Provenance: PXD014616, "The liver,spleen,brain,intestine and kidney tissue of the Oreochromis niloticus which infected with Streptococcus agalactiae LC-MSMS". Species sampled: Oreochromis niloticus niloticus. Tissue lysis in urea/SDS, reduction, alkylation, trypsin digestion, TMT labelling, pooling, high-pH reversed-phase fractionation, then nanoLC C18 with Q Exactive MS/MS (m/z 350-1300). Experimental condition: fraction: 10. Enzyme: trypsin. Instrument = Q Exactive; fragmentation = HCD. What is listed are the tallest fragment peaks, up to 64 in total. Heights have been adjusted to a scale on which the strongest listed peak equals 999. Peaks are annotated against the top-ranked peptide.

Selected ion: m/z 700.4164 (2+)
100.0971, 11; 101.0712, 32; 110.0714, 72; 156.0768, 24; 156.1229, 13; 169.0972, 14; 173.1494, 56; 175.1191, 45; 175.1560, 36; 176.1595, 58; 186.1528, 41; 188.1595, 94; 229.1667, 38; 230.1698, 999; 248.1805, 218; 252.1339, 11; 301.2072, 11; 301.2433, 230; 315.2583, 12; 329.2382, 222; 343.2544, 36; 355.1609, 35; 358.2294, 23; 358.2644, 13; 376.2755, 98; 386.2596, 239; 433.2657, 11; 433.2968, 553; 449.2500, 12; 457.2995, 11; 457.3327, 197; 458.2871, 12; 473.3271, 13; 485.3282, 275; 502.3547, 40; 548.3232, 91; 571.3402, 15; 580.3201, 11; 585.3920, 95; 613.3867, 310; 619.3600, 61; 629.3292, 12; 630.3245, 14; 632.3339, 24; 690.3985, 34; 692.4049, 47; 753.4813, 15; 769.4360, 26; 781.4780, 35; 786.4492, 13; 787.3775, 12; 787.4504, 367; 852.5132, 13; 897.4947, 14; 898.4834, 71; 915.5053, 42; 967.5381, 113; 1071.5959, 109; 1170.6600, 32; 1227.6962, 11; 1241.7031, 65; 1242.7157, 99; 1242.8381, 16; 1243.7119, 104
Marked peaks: whole tag = 230.1698, y2 = 433.2968, y6 = 787.4504, b4 = 613.3867, b3 = 485.3282, b2 = 386.2596, a1 = 301.2433, b1 = 329.2382, a3 = 457.3327, b8 = 967.5381, y9 = 1071.5959, y1 = 376.2755, a4 = 585.3920, y3 = 548.3232, y7-NH3 = 898.4834, y4 = 619.3600, y7 = 915.5053, b6 = 781.4780, internal PAAD = 355.1609, y5 = 690.3985, immonium Q = 101.0712, y6-H2O = 769.4360, a6 = 753.4813, y7-H2O = 897.4947, internal PA = 169.0972, a2 = 358.2644, b7 = 852.5132, y7-H2O++ = 449.2500
Potential peptides:
- (+229.16)-VGVQPAADGK(+229.16), 99%
Modifications: a TMT 6/10/11-plex tag on the N-terminus and a TMT 6/10/11-plex tag on K10
Elemental formula: C56[13C]8H108N14[15N]2O18
Mass error: -3.9 ppm
Bonds covered: 9 of 9
From protein: Large ribosomal subunit protein eL28 (RPL28, I3JKP6)
Position in protein: 54-63
Precursor neutral mass: 1398.818 Da
Cleavage: one end was not made by the enzyme